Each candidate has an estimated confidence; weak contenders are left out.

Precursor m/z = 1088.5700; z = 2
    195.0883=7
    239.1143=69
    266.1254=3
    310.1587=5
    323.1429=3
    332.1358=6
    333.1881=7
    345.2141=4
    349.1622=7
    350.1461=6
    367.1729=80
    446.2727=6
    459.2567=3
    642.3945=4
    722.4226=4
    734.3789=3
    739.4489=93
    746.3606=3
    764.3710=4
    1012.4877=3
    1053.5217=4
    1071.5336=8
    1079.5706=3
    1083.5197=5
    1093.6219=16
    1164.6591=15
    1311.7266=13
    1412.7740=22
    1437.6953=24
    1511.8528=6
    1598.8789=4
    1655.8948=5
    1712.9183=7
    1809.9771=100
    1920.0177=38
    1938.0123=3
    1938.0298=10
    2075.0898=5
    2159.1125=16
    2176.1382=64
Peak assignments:
m/z 333.1881: y3 +ASR
m/z 446.2727: y4 +I
m/z 642.3945: y6 +PV
m/z 739.4489: y7 +P
m/z 1093.6219: y8 +K(+226.08)
m/z 1164.6591: y9 +A
m/z 1311.7266: y10 +F
m/z 1412.7740: y11 +T
m/z 1511.8528: y12 +V
m/z 1598.8789: y13 +S
m/z 1655.8948: y14 +G
m/z 1712.9183: y15 +G
m/z 1809.9771: y16 +P
m/z 1938.0298: y17 +Q
m/z 2075.0898: y18 +H
m/z 239.1143: b2 +TH
m/z 367.1729: b3 +Q
m/z 764.3710: b8
m/z 1012.4877: b10 +TF
m/z 1083.5197: b11 +A
m/z 1437.6953: b12 +K(+226.08)
m/z 722.4226: y7-NH3
m/z 1920.0177: y17-H2O
m/z 349.1622: b3-H2O
m/z 350.1461: b3-NH3
m/z 746.3606: b8-H2O
m/z 1079.5706: precursor-H2O^2
m/z 2176.1382: precursor
m/z 266.1254: int. HQ
Putative IDs: {"THQPGGSVTFAK(+226.08)PPVIASR": "strong, 90%"}
From protein: Uncharacterized protein (SMACR_00877, A0A8S8ZJP6); Residues: 292-310; Species: Sordaria macrospora

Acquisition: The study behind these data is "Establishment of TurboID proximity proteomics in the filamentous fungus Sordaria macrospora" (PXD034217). Sample origin: Sordaria macrospora. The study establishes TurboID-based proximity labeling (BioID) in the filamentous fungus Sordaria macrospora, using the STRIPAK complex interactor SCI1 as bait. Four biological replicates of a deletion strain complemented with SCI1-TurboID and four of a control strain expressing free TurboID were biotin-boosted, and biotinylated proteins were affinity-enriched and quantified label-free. Experimental condition: material: mycelium; medium: Sordaria Westergaard's medium with 50 nM biotin and 40 mg/L arginine; time: 4 days growth; treatment: biotin boost 10 µM, 30 min; extract: biotin affinity purification (Strep-Tactin). Digestion was done with trypsin. Measurements were performed with Q Exactive HF as the instrument. Where isotope peaks gave a fragment's charge, it was converted to its singly charged m/z.